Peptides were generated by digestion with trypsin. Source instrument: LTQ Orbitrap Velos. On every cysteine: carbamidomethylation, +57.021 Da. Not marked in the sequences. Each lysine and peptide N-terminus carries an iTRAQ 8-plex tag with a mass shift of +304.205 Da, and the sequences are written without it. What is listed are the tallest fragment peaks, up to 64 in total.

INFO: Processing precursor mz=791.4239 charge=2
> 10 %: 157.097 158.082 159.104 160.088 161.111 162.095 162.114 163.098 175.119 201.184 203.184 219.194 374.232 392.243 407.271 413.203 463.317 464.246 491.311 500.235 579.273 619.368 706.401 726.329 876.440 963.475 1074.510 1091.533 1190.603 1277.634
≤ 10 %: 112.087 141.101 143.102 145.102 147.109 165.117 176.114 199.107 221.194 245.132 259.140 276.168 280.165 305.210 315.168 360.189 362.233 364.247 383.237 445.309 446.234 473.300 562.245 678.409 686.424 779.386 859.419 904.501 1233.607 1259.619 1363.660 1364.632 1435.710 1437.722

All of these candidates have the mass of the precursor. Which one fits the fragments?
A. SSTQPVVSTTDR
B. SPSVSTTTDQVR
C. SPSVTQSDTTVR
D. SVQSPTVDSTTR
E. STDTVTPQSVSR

SVQSPTVDSTTR, option D.

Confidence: 99%
Matched peaks: 112.087 is imm(R-NH3); 175.119 is y1; 259.140 is y2-NH3; 276.168 is y2; 305.210 is intact tag; 315.168 is int VQS; 360.189 is y3-NH3; 364.247 is a1; 392.243 is b1; 413.203 is int PTVD; 446.234 is y4-H2O; 463.317 is a2; 464.246 is y4; 473.300 is b2-H2O; 491.311 is b2; 500.235 is int PTVDS; 562.245 is y5-NH3; 579.273 is y5; 619.368 is b3; 678.409 is a4; 706.401 is b4; 779.386 is y7; 859.419 is y8-NH3; 876.440 is y8; 904.501 is b6; 963.475 is y9; 1074.510 is y10-NH3; 1091.533 is y10; 1190.603 is y11